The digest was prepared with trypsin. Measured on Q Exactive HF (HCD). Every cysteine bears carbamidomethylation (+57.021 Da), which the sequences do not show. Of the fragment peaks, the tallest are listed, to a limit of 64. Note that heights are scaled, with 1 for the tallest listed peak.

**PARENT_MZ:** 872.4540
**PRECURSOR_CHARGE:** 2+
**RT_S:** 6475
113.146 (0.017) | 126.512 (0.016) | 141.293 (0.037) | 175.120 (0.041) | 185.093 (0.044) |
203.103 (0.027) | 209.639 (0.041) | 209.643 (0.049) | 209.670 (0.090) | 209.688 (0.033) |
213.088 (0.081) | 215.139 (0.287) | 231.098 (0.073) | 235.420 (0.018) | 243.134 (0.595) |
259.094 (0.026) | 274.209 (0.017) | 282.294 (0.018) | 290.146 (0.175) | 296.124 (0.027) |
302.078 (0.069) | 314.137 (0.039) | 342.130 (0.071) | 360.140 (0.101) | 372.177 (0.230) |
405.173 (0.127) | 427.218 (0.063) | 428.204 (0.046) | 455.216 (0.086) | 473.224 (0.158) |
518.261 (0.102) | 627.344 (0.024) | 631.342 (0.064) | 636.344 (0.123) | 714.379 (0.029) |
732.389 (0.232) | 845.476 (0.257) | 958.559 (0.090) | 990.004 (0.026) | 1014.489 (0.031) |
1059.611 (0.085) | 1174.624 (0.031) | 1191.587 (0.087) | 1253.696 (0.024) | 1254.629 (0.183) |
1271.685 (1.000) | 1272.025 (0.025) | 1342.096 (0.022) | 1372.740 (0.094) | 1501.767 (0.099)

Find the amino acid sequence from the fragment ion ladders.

From precursor m/z 872.4540 and charge 2+, the neutral mass comes to 1742.893 Da.

y series, read from the C-terminus, beginning at water plus a proton (19.018):
y1 175.120: +156.102 = R
y2 290.146: +115.026 = D
y3 405.173: +115.027 = D
y4 518.261: +113.088 = L/I
y5 631.342: +113.081 = L/I
y6 732.389: +101.047 = T
y7 845.476: +113.087 = L/I
y8 958.559: +113.083 = L/I
y9 1059.611: +101.052 = T
y10 1174.624: +115.013 = D
y11 1271.685: +97.061 = P
y12 1372.740: +101.055 = T
y13 1501.767: +129.027 = E
From the final y ion to the full peptide (MH+): 242.13 = perhaps E + L/I, or K + N (order unknown)

b ladder (N-terminus first), start = proton (1.007):
b2 243.134: +242.127 = perhaps E + L/I, or K + N (order unknown)
b3 372.177: +129.043 = E
b4 473.224: +101.047 = T

What the steps support is <242.127>ETPDTLLTLLDDR; they leave the rest open. I and L are not distinguished.

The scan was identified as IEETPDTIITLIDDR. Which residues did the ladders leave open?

The gap of 242.127 is IE, calculated 242.127.
The whole peptide comes to 1742.894 Da, against 1742.893 measured.

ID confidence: 0.99
Annotated peaks:
175.120  y1
185.093  internal-PD-CO
203.103  internal-ET-CO
213.088  internal-PD
215.139  a2
231.098  internal-ET
243.134  b2
259.094  internal-EE
290.146  y2
296.124  internal-TPD-H2O
314.137  internal-TPD
342.130  internal-EET-H2O
360.140  internal-EET
372.177  b3
405.173  y3
427.218  internal-PDTI
455.216  b4-H2O
473.224  b4
518.261  y4
627.344  y11-H2O(2+)
631.342  y5
636.344  y11(2+)
714.379  y6-H2O
732.389  y6
845.476  y7
958.559  y8
1059.611  y9
1174.624  y10
1271.685  y11
1372.740  y12
1501.767  y13